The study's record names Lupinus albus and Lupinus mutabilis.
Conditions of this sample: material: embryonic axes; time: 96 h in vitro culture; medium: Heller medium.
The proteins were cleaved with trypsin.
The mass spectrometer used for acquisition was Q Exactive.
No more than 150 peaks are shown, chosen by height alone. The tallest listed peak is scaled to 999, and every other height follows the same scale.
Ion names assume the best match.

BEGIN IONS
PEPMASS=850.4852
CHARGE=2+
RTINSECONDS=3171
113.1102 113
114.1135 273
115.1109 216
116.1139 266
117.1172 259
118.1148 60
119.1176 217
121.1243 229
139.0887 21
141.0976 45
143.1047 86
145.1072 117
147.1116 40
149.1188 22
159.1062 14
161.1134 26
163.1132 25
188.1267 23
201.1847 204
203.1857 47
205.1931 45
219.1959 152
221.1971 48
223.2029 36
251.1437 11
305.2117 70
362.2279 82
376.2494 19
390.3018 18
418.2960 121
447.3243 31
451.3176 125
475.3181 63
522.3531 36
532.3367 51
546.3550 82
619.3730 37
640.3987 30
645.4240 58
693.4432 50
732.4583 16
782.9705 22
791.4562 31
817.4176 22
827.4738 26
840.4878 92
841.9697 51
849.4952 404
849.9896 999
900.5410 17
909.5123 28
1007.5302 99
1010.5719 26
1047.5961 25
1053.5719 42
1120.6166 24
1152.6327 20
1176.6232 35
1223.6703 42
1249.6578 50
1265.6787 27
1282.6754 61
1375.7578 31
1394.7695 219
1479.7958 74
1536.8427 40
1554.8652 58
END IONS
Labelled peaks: 451.3176 is y1 | 693.4432 is y3 | 909.5123 is y5 | 1010.5719 is y6 | 1282.6754 is y9 | 418.2960 is b1 | 532.3367 is b2 | 619.3730 is b3 | 791.4562 is b5 | 1007.5302 is b7 | 1120.6166 is b8 | 1249.6578 is b9 | 390.3018 is a1 | 841.9697 is precursor-NH3++ | 305.2117 is tag ion | 113.1102 is reporter ion | 114.1135 is reporter ion | 115.1109 is reporter ion | 116.1139 is reporter ion | 117.1172 is reporter ion | 118.1148 is reporter ion | 119.1176 is reporter ion
What it could be:
1. (+304.21)-LNSATTDLEK(+304.21): 0.99
Mods: an iTRAQ 8-plex tag on the N-terminus and an iTRAQ 8-plex tag on K10 | Monoisotopic mass: 1698.9613 Da | Precursor error: -3.2 ppm | Bond coverage: 8 of 9 | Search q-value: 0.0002 | Precursor neutral mass: 1698.956 Da | Order not fixed by the main ion series: T6-D7
Likely interfering peptide: (+304.21)-GIAVSSVEEAK(+304.21) (2+, m/z 849.50): 475.3181 is b2 | 522.3531 is y2 | 546.3550 is b3 | 645.4240 is b4 | 732.4583 is b5 | 1047.5961 is b8 | 1053.5719 is y7 | 1152.6327 is y8 | 1223.6703 is y9